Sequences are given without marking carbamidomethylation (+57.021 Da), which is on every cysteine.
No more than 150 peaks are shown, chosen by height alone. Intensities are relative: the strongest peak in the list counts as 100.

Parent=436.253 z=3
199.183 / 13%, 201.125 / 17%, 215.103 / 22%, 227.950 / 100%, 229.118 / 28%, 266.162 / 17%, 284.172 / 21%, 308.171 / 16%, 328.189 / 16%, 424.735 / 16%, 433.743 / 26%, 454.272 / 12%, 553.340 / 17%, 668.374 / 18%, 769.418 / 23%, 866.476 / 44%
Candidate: VDLLPTDVGLHK 99%
Chemical formula: C59H99N15O18
Calculated mass: 1305.7293 Da
Share of listed intensity explained: 72%
Backbone bonds with an ion: 8 of 11
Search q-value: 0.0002
Neutral mass: 1305.737 Da
Residues the ladder does not order: V1-D2, G9-L10, H11-K12
Peaks accounted for:
mz,ion
866.476,y8+
229.118,internal DL
433.743,y8++
769.418,y7+
215.103,b2+
284.172,y2+
668.374,y6+
553.340,y5+
201.125,internal DL-CO
266.162,y2-H2O+
308.171,internal GLH
328.189,b3+
424.735,y8-H2O++
454.272,y4+

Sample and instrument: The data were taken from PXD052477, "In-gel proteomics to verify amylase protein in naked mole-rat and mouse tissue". The study covers Mus musculus and Heterocephalus glaber. Recorded for this sample: extract: in-gel tryptic digest. Protease: trypsin. Peptides were fragmented with HCD and the spectra were recorded on Orbitrap Exploris 480.